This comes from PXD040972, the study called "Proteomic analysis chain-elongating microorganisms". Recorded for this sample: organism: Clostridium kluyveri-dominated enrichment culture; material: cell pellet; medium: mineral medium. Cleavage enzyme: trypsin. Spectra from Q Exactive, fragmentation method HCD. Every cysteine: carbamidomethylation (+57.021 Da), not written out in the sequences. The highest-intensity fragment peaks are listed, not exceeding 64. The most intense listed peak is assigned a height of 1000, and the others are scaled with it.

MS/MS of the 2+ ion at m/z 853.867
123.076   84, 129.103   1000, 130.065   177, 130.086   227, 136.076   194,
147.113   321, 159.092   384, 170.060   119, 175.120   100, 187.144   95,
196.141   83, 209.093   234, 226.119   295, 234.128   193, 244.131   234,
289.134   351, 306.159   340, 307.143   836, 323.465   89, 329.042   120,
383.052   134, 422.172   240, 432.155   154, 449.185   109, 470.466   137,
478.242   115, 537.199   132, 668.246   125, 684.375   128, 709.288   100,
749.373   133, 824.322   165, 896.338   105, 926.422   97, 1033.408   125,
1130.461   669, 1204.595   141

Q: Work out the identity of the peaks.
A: 147.113 = y1 +K, 307.143 = y2 +C, 422.172 = y3 +D, 537.199 = y4 +D, 668.246 = y5 +M, 896.338 = y7 +N(+0.98)L, 1033.408 = y8 +H, 1130.461 = y9 +P, 449.185 = b3 +WFD, 926.422 = b7, 129.103 = y1-H2O, 130.086 = y1-NH3, 289.134 = y2-H2O, 306.159 = a2, 244.131 = internal-DK, 478.242 = internal-DKPH, 159.092 = immonium W

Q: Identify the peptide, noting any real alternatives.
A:
1) WFDKPHN(+0.98)LMDDCK - confident, 98%

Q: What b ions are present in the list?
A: b3 and b7.

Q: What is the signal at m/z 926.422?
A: The m/z 926.422 peak is b7, meaning the first 7 residues (WFDKPHN), charge 1+.

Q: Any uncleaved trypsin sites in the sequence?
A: None were missed.